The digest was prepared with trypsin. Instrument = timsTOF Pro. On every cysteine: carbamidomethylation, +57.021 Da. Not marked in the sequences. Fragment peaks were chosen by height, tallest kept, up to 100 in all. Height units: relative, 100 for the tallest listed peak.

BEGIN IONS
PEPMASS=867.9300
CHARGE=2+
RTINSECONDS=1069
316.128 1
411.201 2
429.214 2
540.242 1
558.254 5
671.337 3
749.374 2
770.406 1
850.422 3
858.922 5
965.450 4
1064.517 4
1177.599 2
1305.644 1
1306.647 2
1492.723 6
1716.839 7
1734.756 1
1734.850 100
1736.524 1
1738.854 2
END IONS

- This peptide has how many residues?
  14 residues long.

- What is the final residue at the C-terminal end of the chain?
  K = lysine.

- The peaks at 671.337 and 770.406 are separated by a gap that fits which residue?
  That is a gap of 99.069, so it matches valine (V) (residue mass 99.068).

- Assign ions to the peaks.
  749.374 (y6); 850.422 (y7 +T); 965.450 (y8 +D); 1064.517 (y9 +V); 1177.599 (y10 +I); 1306.647 (y11 +E); 1492.723 (y12 +W); 429.214 (b3 +ELW); 558.254 (b4 +E); 671.337 (b5 +I); 770.406 (b6 +V); 411.201 (b3-H2O); 540.242 (b4-H2O); 858.922 (precursor-H2O 2+); 1734.850 (precursor)

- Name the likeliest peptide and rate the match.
  ELWEIVDTSEETRK, 99%

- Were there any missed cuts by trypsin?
  Number missed: 1, directly after R13.